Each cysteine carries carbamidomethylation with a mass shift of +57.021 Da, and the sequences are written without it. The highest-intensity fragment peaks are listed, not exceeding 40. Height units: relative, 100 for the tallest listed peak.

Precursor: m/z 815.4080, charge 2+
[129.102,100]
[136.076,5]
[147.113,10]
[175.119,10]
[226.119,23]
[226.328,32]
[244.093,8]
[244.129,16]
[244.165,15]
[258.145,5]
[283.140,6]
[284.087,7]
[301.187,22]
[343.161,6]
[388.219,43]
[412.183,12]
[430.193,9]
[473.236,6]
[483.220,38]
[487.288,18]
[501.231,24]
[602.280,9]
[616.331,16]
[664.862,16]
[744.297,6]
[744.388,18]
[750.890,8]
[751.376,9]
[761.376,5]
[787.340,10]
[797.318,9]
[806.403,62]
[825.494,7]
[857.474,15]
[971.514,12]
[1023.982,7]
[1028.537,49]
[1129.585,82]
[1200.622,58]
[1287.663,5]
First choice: EGDKATGNLQEVSGPK - 99%
PTMs: none
Molecular formula: C67H112N20O27
Precursor mass error: +0.5 ppm
Bond coverage: 14 of 15
Protein's organism: Rattus norvegicus
Explained peaks: 129.102 is y1-H2O+ | 147.113 is y1+ | 244.129 is int. DK | 244.165 is y2+ | 284.087 is b3-H2O+ | 301.187 is y3+ | 388.219 is y4+ | 412.183 is b4-H2O+ | 430.193 is b4+ | 473.236 is a5+ | 483.220 is b5-H2O+ | 487.288 is y5+ | 501.231 is b5+ | 602.280 is b6+ | 616.331 is y6+ | 664.862 is y13++ | 744.388 is y7+ | 750.890 is y15++ | 806.403 is precursor-H2O++ | 857.474 is y8+ | 971.514 is y9+ | 1028.537 is y10+ | 1129.585 is y11+ | 1200.622 is y12+

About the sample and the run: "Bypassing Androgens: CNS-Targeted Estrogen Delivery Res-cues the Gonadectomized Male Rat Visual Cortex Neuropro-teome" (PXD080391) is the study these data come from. The sample is from Rattus norvegicus. Sample conditions: strain: Brown Norway; material: visual cortex; treatment: orchiectomy. Digested with trypsin. Note that the instrument was Orbitrap Exploris 480.